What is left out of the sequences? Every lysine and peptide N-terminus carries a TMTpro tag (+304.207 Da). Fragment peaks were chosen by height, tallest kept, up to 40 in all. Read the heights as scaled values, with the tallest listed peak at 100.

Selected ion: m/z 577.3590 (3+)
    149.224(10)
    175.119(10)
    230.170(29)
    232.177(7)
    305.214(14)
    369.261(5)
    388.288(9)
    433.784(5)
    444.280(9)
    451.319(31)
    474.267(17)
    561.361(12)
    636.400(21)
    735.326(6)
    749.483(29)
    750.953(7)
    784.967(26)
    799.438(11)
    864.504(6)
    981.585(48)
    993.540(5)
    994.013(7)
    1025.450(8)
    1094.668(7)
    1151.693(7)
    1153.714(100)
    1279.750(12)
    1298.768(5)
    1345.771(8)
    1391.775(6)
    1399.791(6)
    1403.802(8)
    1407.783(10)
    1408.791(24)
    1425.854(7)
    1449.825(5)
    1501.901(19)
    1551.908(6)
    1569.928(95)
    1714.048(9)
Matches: {"KEDLGQK": "99%"}
Modified residues: only the fixed ones | Backbone bonds with an ion: 6 of 6 | Species: Mus musculus | Measured neutral mass: 1729.055 Da | Residues whose order the peaks leave open: none
Assigned peaks: 305.21 is whole tag, 369.26 is b1^2, 433.78 is b2^2, 451.32 is y1, 636.40 is y3, 749.48 is y4, 864.50 is y5, 981.59 is b3, 1094.67 is b4, 1151.69 is b5, 1279.75 is b6

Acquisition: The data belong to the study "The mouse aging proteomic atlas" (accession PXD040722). Derived from Mus musculus. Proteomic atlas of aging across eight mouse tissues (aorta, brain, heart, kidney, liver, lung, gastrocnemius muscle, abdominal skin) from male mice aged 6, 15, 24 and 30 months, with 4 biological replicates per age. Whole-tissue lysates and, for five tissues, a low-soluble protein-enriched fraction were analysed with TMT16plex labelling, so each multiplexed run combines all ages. The sample: strain: C57BL/6J; genotype: wild type; mixed in run: ages 6, 15, 24 and 30 months. Protein cleavage by trypsin. The mass spectrometer was Orbitrap Fusion Lumos.